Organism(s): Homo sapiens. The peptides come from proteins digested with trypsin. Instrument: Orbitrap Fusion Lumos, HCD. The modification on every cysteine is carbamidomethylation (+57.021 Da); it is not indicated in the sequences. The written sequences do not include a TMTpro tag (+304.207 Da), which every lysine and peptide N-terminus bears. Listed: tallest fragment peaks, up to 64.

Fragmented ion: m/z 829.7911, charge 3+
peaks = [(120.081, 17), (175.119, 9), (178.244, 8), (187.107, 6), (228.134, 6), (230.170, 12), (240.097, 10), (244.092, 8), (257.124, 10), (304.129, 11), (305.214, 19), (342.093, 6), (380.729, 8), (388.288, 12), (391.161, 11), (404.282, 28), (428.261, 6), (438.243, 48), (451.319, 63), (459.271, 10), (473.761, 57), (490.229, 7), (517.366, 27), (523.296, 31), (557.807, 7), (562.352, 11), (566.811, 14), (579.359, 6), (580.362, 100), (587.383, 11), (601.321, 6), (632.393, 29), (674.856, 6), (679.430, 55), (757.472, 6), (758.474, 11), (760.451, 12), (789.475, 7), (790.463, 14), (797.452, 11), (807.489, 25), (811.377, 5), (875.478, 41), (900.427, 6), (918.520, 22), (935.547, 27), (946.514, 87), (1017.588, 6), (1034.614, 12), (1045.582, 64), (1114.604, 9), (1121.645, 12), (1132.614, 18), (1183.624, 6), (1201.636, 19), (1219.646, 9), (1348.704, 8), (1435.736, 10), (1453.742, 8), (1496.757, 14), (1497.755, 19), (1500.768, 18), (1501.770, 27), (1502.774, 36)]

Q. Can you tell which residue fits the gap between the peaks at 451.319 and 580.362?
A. The gap comes to 129.043. The residue that fits is glutamate (E), residue mass 129.043.

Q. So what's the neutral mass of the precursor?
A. 2486.351 Da, calculated as (m/z − 1.00728) × 3.

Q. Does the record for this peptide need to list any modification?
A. No reportable modification.

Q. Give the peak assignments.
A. y1 +K = 451.319, y2 +E = 580.362, y3 +V = 679.430, y4 +Q = 807.489, y5 +Q = 935.547, y6 +V = 1034.614, y7 +S = 1121.645, b1 +V = 404.282, b2 +L = 517.366, b3 +D = 632.393, b4 +Q = 760.451, b5 +D = 875.478, b6 +A = 946.514, b7 +V = 1045.582, b8 +S = 1132.614, b9 +S = 1219.646, b11 +FS = 1453.742, y2-H2O = 562.352, y4-H2O = 789.475, y4-NH3 = 790.463, y5-NH3 = 918.520, y5-H2O++ = 459.271, y6-NH3 = 1017.588, b8-H2O = 1114.604, b9-H2O = 1201.636, b10-H2O = 1348.704, b11-H2O = 1435.736, VS internal = 187.107, VQ internal = 228.134, DQ internal = 244.092, QQ internal = 257.124, Imm-F = 120.081, intact tag = 305.214

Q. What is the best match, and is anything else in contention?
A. VLDQDAVSSFSVQQVEK
Match confidence: very strong, 99%

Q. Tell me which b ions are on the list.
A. b1, b2, b3, b4, b5, b6, b7, b8, b9 and b11.

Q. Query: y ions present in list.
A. y1, y2, y3, y4, y5, y6 and y7.

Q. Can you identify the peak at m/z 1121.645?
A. m/z 1121.645, ion y7, the last 7 residues (SVQQVEK), charge 1+.